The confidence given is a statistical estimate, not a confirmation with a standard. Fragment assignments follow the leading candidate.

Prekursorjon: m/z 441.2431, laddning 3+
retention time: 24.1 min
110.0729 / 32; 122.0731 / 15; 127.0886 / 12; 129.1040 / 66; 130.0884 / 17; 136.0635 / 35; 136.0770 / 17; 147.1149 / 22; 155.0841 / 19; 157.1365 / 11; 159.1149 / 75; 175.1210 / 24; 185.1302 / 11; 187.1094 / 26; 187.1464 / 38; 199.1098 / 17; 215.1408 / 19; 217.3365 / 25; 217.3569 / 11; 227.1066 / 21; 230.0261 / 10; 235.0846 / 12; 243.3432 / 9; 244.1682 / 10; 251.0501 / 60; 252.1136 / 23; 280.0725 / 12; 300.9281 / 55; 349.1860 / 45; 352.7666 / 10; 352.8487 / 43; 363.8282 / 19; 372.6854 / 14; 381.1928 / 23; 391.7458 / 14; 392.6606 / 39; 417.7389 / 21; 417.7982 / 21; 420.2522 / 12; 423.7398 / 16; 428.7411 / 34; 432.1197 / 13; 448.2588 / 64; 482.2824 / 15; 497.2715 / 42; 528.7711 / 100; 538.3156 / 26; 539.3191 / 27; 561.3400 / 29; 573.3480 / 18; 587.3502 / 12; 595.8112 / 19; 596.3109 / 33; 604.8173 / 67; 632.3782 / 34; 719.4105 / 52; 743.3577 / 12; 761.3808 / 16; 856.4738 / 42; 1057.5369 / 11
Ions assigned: y1+ +R at 175.12, y3+ +SS at 349.19, y4+ +V at 448.26, y5+ +I at 561.34, y6+ +A at 632.38, y7+ +S at 719.41, y8+ +H at 856.47, y8++ at 428.74, y9++ +H at 497.27, y11++ +TN at 604.82, b2+ +IT at 215.14, b7+ at 761.38, b7++ at 381.19, y11-H2O++ at 595.81, y11-NH3++ at 596.31, b7-H2O+ at 743.36, b7-NH3++ at 372.69, a2+ at 187.15, H immonium at 110.07
Peptide call: ITNHHSAIVSSR
Probability: 99%
Modifications: none | Calculated monoisotopic mass: 1320.6898 Da | Precursor mass error: +13.3 ppm | Share of listed intensity explained: 39% | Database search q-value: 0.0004 | Precursor neutral mass: 1320.707 Da | Cleavage: one end was not made by the enzyme | Residues whose order the peaks leave open: none

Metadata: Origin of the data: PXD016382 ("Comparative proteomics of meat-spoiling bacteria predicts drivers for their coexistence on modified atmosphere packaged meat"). The sample: material: bacterial cells; medium: meat simulation medium; time: exponential growth phase. Peptides were produced with trypsin as the protease. The peptide ions were fragmented by HCD; the mass spectrometer was Q Exactive HF-X.